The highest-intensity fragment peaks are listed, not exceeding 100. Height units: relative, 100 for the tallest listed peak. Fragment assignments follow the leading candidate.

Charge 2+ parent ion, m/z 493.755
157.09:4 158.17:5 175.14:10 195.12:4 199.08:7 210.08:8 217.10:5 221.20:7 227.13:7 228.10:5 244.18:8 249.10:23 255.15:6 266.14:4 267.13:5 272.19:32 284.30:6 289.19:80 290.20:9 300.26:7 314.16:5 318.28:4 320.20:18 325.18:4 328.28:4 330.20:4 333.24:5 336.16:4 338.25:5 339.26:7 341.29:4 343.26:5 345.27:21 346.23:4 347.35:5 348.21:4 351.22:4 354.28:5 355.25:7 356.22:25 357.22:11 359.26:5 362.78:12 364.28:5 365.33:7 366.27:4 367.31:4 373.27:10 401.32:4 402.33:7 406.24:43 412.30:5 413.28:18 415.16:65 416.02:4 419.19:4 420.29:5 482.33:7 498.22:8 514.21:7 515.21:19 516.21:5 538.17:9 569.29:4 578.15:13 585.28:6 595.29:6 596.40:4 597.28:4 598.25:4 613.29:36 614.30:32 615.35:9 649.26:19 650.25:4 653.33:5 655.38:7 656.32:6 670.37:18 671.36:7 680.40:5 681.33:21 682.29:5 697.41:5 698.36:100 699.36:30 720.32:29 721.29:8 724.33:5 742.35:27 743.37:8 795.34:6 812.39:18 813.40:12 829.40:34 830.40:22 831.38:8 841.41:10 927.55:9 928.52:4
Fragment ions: y1 +R (175.14), y2 +N (289.19), y4 +PE (515.21), y5 +V (614.30), y6 +E (743.37), y7 +S (830.40), b2 +RS (244.18), b3 +E (373.27), b5 +VP (569.29), b6 +E (698.36), b7 +N (812.39), y1-H2O (157.09), y4-NH3 (498.22), y5-NH3 (597.28), b2-NH3 (227.13), b3-H2O (355.25), b3-NH3 (356.22), b6-H2O (680.40), b6-NH3 (681.33), b7-NH3 (795.34), a3 (345.27), a6 (670.37), y4 M+1 (516.21), y5 M+1 (615.35), b6-NH3 M+1 (682.29), b6 M+1 (699.36), y7 M+1 (831.38)
Shortlist:
1. RSEVPENR (confidence 0.99)
Chemical formula: C39H67N15O15 | Theoretical neutral mass: 985.4941 Da | Matched intensity: 41% | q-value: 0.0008 | Protein match: Glutathione hydrolase proenzyme (ggt, Q6MHR2) | Observed mass: 985.495 Da | Residues whose order the peaks leave open: none

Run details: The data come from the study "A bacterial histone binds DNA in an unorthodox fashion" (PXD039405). The sample: organism: Bdellovibrio bacteriovorus; material: cells; extract: sucrose gradient top fraction (soluble cytosolic proteins); method: LTQ Orbitrap Velos, CID, 120 min stepped gradient. The digesting enzyme was trypsin. Which fragmentation method? CID. The fragment scans are low resolution (about ±0.5 m/z).